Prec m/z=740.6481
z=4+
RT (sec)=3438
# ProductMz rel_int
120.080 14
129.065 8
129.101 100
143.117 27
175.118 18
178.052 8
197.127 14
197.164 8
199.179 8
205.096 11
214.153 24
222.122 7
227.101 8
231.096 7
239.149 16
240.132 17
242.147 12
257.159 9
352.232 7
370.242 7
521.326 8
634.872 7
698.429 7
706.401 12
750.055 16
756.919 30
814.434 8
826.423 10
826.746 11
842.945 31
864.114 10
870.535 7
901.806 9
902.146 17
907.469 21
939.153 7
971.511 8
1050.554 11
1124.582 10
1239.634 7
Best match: KQIITEFGTKEGDTGSPEVQVALLSRR
Chance of being right: 0.90
Modified residues: none; Formula: C128H215N37O43; Theoretical neutral mass: 2958.5774 Da; Precursor error: -4.8 ppm; Bond coverage: 12 of 26; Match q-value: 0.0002; Protein: Small ribosomal subunit protein uS15 (rpsO, O86655); Protein positions: 9-35; Taxon: Streptomyces coelicolor; Measured neutral mass: 2958.563 Da
Explained peaks: {"120.080": "b2-H2O^2+", "175.118": "y1", "205.096": "int FG", "214.153": "int QI-CO", "227.101": "int PE", "231.096": "int TE", "239.149": "b2-H2O", "240.132": "b2-NH3", "242.147": "int QI", "257.159": "b2", "352.232": "b3-H2O", "370.242": "b3", "521.326": "y9^2+", "698.429": "y6-NH3", "706.401": "y13^2+", "756.919": "y14^2+", "814.434": "y15^2+", "826.423": "y23^3+", "842.945": "y16^2+", "864.114": "y24^3+", "901.806": "y25^3+", "902.146": "y25^3+ 13C", "907.469": "y17^2+", "971.511": "y18^2+", "1050.554": "y20^2+"}

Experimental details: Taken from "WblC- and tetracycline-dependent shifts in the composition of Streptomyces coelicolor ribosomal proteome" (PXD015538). Organism(s): Streptomyces coelicolor A3(2). Sample conditions: strain: A3(2); material: 70S ribosome fraction; genotype: wild type; treatment: untreated. Protein digestion was performed with trypsin. Spectra were acquired by HCD fragmentation; the instrument was Q Exactive.